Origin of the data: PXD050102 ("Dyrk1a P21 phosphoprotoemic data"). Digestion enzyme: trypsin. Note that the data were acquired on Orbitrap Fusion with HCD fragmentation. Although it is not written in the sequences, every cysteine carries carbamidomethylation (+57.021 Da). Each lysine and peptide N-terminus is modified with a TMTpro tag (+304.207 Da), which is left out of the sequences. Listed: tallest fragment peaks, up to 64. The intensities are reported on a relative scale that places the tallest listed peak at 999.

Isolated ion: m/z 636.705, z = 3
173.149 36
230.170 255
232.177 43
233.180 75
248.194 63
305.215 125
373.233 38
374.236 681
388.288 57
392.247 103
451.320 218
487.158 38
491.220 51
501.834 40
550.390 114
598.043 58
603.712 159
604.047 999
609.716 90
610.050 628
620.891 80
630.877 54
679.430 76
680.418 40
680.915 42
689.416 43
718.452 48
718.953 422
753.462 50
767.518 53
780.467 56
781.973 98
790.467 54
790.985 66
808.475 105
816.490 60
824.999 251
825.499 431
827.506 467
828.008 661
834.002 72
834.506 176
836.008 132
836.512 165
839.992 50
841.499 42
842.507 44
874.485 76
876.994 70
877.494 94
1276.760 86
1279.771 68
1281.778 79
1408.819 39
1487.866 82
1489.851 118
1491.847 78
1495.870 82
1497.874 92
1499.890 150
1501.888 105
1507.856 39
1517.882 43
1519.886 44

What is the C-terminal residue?
K (lysine).

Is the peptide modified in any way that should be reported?
Yes. Modification list: phosphorylation on S1.

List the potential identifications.
S(+79.97)PVKEEVK
Assignment confidence: near certain, 98%
Also possible: none

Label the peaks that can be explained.
  451.32 y1
  550.39 y2
  679.43 y3
  808.48 y4
  620.89 y5(2+)
  718.95 y7(2+)
  790.47 y4-H2O
  501.83 b4-H3PO4(2+)
  630.88 b6-H3PO4(2+)
  604.05 precursor-H3PO4(3+)
  305.22 whole tag

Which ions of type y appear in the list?
y1, y2, y3, y4, y5 and y7.